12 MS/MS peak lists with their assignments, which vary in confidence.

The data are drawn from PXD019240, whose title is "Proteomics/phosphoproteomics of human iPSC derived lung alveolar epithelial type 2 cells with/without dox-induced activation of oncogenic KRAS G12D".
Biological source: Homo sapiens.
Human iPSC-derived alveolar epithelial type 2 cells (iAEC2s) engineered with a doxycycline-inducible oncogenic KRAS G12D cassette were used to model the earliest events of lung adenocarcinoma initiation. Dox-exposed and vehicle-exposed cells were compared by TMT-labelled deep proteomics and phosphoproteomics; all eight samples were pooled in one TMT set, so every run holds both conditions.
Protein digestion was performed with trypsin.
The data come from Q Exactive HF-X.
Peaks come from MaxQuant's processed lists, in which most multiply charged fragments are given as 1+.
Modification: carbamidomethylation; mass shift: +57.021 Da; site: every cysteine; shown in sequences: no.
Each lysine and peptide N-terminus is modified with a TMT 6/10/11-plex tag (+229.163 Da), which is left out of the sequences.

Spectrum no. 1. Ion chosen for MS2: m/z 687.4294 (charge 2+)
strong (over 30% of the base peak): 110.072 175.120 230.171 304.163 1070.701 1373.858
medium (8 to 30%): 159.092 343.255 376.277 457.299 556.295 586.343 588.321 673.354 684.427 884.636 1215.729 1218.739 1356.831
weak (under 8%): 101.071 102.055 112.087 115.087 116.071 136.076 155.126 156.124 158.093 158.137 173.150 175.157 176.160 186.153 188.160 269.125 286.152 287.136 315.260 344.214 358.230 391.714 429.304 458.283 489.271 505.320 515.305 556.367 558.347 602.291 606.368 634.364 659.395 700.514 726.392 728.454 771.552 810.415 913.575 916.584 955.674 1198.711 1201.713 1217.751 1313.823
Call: IKALADER
Match probability: 0.99
Alternative assignments: n/a
Modifications: only the fixed ones
Theoretical neutral mass: 1372.8444 Da
Cleavages seen: 7 of 7
Interpreted peaks:
304.163	y2
1373.858	precursor
230.171	cleaved tag
1070.701	b6
175.120	y1
884.636	b4
343.255	b1
700.514	b2
315.260	a1
771.552	b3
955.674	b5
286.152	y2-H2O
102.055	immonium E
287.136	y2-NH3
112.087	immonium R-NH3
158.093	y1-NH3

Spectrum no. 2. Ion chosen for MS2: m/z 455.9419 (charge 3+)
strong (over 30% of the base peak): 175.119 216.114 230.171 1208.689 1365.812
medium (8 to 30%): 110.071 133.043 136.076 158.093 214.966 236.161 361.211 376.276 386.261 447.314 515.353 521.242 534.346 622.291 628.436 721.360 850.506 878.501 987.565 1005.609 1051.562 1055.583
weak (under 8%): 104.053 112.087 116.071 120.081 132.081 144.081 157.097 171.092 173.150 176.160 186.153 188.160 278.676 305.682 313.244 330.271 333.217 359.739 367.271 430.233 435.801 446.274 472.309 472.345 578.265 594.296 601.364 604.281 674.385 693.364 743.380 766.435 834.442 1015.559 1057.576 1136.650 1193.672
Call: MCTVIKR
Match probability: 0.99
Alternative assignments: n/a
Modifications: only the fixed ones
Theoretical neutral mass: 1364.8038 Da
Cleavages seen: 6 of 6
Taxon: Homo sapiens
Interpreted peaks:
230.171	cleaved tag
1365.812	precursor
175.119	y1
622.291	b3
361.211	b1
721.360	b4
521.242	b2
1005.609	y6
515.353	y2-NH3
628.436	y3-NH3
133.043	immonium C(cam)
158.093	y1-NH3
112.087	immonium R-NH3
594.296	a3
604.281	b3-H2O
104.053	immonium M
333.217	a1
834.442	b5
693.364	a4

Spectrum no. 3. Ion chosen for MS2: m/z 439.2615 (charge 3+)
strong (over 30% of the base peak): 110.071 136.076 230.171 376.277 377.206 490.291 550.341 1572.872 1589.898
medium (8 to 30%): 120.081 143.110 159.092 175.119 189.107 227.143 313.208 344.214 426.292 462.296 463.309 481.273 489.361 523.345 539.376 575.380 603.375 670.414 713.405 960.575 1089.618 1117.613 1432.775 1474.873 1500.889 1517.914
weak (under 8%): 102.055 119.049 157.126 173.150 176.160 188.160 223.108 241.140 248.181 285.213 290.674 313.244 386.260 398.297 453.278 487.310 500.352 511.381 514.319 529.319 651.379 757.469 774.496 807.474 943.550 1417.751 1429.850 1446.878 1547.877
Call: M(+15.99)LIYSSK
Match probability: 0.50
Alternative assignments: M(+15.99)LLYSSK (prob. 0.50)
Leucine and isoleucine cannot be told apart here.
Interpreted peaks (first sequence):
376.277	y1
230.171	cleaved tag
136.076	immonium Y
377.206	b1
490.291	b2
550.341	y3
463.309	y2
426.292	b2-CH4SO
603.375	b3
713.405	y4
462.296	a2
539.376	b3-CH4SO
575.380	a3

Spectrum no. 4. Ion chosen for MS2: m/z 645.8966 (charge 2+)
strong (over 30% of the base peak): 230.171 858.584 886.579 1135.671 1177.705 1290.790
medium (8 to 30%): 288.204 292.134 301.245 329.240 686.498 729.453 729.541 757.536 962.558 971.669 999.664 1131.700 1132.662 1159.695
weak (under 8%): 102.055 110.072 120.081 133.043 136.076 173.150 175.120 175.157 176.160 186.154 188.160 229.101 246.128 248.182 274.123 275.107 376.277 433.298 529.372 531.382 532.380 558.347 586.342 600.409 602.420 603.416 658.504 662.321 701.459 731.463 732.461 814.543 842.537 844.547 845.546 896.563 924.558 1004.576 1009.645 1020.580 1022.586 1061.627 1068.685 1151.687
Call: VKAELCL
Match probability: 0.98
Alternative assignments: n/a
Modifications: only the fixed ones
Theoretical neutral mass: 1289.7783 Da
Cleavages seen: 6 of 6
Taxon: Homo sapiens
Interpreted peaks:
886.579	b4
230.171	cleaved tag
1290.790	precursor
858.584	a4
1131.700	a6
999.664	b5
971.669	a5
329.240	b1
686.498	b2
757.536	b3
1159.695	b6
292.134	y2
301.245	a1
729.541	a3
962.558	y6
133.043	immonium C(cam)
274.123	y2-H2O
658.504	a2
558.347	int. KAE
102.055	immonium E

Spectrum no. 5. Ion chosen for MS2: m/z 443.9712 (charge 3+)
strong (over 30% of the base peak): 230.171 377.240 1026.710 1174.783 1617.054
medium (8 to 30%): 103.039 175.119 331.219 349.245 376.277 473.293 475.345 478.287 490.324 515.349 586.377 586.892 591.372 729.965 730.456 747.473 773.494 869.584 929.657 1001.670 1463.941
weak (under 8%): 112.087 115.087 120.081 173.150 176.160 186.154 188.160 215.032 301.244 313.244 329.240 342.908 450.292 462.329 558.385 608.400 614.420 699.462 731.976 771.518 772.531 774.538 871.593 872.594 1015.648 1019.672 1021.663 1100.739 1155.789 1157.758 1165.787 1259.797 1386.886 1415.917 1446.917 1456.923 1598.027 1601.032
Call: VSGILVKR
Match probability: 0.90
Alternative assignments: n/a
Modifications: only the fixed ones
Theoretical neutral mass: 1328.8910 Da
Cleavages seen: 5 of 7
Taxon: Homo sapiens
Interpreted peaks:
230.171	cleaved tag
175.119	y1
473.293	b3
586.377	b4
1001.670	y7
515.349	y2-NH3
112.087	immonium R-NH3
699.462	b5
614.420	y3-NH3
558.385	a4
329.240	b1
1155.789	b7
301.244	a1

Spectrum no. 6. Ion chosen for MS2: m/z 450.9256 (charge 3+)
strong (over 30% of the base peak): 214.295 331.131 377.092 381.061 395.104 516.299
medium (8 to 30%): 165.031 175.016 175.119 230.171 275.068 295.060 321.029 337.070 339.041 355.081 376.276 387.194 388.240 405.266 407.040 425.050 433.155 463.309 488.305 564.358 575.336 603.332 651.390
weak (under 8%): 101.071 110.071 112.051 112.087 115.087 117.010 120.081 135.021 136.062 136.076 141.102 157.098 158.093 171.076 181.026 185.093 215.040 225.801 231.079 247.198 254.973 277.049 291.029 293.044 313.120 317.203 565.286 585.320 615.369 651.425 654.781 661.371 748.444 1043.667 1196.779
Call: SAQSPSTSK
Match probability: 0.99
Alternative assignments: n/a
Modifications: only the fixed ones
Theoretical neutral mass: 1349.7556 Da
Cleavages seen: 8 of 8
Taxon: Homo sapiens
Interpreted peaks:
516.299	b3
230.171	cleaved tag
463.309	y2
603.332	b4
388.240	b2
376.276	y1
564.358	y3
651.390	y4
488.305	a3
575.336	a4
317.203	b1
585.320	b4-H2O
748.444	y5
101.071	immonium Q

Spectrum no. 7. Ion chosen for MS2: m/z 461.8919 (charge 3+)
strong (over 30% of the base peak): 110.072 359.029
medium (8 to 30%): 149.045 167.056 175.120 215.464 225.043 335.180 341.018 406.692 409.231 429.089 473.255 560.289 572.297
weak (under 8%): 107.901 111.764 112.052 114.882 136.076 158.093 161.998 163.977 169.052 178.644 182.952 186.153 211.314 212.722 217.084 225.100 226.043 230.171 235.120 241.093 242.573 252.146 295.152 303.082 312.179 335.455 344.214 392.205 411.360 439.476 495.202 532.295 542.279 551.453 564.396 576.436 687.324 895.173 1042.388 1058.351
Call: NESHDYPHR
Match probability: 0.99
Alternative assignments: n/a
Modifications: only the fixed ones
Theoretical neutral mass: 1382.6530 Da
Cleavages seen: 8 of 8
Taxon: Homo sapiens
Interpreted peaks:
110.072	immonium H
175.120	y1
560.289	b3
572.297	y4
473.255	b2
409.231	y3
406.692	b5(2+)
230.171	cleaved tag
532.295	a3
542.279	b3-H2O
687.324	y5
392.205	y3-NH3
158.093	y1-NH3
344.214	b1
312.179	y2
136.076	immonium Y
295.152	y2-NH3

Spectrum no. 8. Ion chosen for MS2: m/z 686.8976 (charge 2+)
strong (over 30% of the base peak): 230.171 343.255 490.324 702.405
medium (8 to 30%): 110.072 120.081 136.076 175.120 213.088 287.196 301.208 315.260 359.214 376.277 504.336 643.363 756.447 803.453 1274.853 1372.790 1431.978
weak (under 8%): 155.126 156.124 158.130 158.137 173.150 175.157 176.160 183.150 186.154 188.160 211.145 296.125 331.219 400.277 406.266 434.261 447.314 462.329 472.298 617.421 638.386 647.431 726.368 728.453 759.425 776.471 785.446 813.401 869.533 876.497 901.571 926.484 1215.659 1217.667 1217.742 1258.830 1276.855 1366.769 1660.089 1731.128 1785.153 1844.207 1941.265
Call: GFYESLAK
Match probability: 0.90
Alternative assignments: n/a
Modifications: only the fixed ones
Theoretical neutral mass: 1371.7804 Da
Cleavages seen: 6 of 7
Taxon: Homo sapiens
Interpreted peaks:
230.171	cleaved tag
376.277	y1
1372.790	precursor
120.081	immonium F
136.076	immonium Y
726.368	b4
447.314	y2
813.401	b5
406.266	a2
434.261	b2
647.431	y4
926.484	b6
776.471	y5

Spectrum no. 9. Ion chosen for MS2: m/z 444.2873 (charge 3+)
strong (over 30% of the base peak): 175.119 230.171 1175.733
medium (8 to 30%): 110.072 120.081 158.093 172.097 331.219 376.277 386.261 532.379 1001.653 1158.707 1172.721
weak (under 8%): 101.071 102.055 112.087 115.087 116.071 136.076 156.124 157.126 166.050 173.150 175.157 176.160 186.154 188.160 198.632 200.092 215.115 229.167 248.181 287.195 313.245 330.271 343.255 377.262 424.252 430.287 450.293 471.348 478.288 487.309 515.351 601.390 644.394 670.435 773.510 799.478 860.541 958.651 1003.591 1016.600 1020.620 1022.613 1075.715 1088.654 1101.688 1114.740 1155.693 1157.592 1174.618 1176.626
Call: LVDLERK
Match probability: 0.90
Alternative assignments: n/a
Modifications: only the fixed ones
Theoretical neutral mass: 1329.8386 Da
Cleavages seen: 4 of 6
Taxon: Homo sapiens
Interpreted peaks:
230.171	cleaved tag
532.379	y2
376.277	y1
112.087	immonium R-NH3
102.055	immonium E
670.435	b4
644.394	y3-NH3
799.478	b5
343.255	b1
515.351	y2-NH3

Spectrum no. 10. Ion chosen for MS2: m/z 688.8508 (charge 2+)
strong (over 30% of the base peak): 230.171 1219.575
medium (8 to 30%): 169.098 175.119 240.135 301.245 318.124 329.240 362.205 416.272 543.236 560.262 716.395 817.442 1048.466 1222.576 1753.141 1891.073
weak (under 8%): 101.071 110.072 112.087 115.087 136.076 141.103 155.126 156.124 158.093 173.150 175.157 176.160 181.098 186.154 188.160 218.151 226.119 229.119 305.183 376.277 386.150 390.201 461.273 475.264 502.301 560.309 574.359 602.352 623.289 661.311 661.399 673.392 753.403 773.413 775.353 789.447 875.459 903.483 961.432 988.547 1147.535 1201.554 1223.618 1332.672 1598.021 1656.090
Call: VSWNTPQCR
Match probability: 0.99
Alternative assignments: n/a
Modifications: only the fixed ones
Theoretical neutral mass: 1375.6870 Da
Cleavages seen: 6 of 8
Taxon: Homo sapiens
Interpreted peaks:
230.171	cleaved tag
175.119	y1
1048.466	y8
301.245	a1
329.240	b1
716.395	b4
543.236	y4-NH3
817.442	b5
560.262	y4
416.272	b2
318.124	y2-NH3
158.093	y1-NH3
789.447	a5
775.353	y6
112.087	immonium R-NH3
961.432	y7
602.352	b3
574.359	a3
386.150	int. PQC
101.071	immonium Q
661.311	y5

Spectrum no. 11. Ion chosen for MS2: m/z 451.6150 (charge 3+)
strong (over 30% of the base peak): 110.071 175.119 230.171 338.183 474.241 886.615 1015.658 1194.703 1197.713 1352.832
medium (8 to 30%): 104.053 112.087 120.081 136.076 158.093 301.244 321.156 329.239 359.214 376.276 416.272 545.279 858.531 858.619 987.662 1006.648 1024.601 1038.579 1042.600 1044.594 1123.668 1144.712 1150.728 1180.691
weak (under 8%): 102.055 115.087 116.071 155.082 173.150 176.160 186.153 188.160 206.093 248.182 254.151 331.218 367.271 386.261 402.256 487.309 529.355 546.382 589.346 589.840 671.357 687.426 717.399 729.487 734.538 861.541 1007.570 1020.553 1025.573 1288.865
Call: VSLKEYR
Match probability: 0.99
Alternative assignments: n/a
Modifications: only the fixed ones
Theoretical neutral mass: 1351.8229 Da
Cleavages seen: 6 of 6
Taxon: Homo sapiens
Interpreted peaks:
230.171	cleaved tag
1352.832	precursor
338.183	y2
1015.658	b5
175.119	y1
886.615	b4
987.662	a5
136.076	immonium Y
416.272	b2
1024.601	y6
329.239	b1
158.093	y1-NH3
858.619	a4
301.244	a1
112.087	immonium R-NH3
321.156	y2-NH3
529.355	b3
102.055	immonium E
687.426	int. SLKE
1007.570	y6-NH3

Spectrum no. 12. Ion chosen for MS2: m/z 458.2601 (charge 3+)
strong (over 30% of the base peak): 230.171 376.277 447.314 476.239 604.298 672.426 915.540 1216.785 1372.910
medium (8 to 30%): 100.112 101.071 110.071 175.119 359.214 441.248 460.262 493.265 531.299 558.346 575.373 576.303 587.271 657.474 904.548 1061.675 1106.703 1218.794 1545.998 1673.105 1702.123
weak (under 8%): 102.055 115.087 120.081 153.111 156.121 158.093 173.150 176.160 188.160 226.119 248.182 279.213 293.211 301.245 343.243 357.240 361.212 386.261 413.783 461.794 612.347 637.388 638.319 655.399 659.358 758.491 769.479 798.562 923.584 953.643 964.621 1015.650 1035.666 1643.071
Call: MDQPPQAK
Match probability: 0.99
Alternative assignments: n/a
Modifications: only the fixed ones
Theoretical neutral mass: 1371.7586 Da
Cleavages seen: 7 of 7
Taxon: Homo sapiens
Interpreted peaks:
230.171	cleaved tag
476.239	b2
604.298	b3
447.314	y2
376.277	y1
672.426	y4
576.303	a3
575.373	y3
558.346	y3-NH3
587.271	b3-NH3
101.071	immonium Q
361.212	b1
769.479	y5
655.399	y4-NH3